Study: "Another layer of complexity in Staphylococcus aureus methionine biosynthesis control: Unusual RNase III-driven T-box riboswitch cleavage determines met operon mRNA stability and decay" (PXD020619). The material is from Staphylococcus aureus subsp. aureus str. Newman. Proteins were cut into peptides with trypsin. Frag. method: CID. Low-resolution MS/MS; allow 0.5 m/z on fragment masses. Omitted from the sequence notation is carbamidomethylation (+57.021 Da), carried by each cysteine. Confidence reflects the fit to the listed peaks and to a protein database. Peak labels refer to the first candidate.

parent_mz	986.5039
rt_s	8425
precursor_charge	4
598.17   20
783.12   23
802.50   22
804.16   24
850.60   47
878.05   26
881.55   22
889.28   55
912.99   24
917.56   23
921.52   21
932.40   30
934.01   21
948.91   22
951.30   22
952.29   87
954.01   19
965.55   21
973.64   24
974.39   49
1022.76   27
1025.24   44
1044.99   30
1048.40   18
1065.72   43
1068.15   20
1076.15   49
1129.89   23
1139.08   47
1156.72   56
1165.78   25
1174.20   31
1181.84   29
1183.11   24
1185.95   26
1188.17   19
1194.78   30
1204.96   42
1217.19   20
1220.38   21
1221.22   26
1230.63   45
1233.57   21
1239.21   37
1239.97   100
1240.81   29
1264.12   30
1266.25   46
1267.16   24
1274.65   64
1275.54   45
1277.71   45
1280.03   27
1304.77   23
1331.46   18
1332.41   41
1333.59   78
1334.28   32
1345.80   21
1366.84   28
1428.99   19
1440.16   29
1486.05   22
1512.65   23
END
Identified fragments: 921.52: y8 | 1165.78: y10 +DE | 951.30: y17^2 | 1139.08: y20^2 +EVF | 1239.21: y22^2 +NS | 850.60: y23^3 +A | 917.56: y25^3 +SN | 1440.16: y26^2 +E | 1065.72: b9 | 1194.78: b10 +E | 598.17: b10^2 | 948.91: b17^2 | 1333.59: b24^2 | 889.28: b24^3 | 965.55: b26^3 +ID | 1129.89: y20-H2O^2
Leading candidate: K[Label:13C(6)15N(2)]IDEIMDVLESNANSEVFELHGSVIDEPVEIQSIK[Label:13C(6)15N(2)]
How sure: 90%
Modifications: a heavy SILAC label on K1 and a heavy SILAC label on K35; Elemental formula: C159[13C]12H276N38[15N]4O61S; Mass error: +1.9 ppm; Intensity explained: 26%; Cleavages seen: 11 of 34; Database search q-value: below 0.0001; Source protein: DNA-directed RNA polymerase subunit beta (rpoB, A6QEJ4); Species: Staphylococcus aureus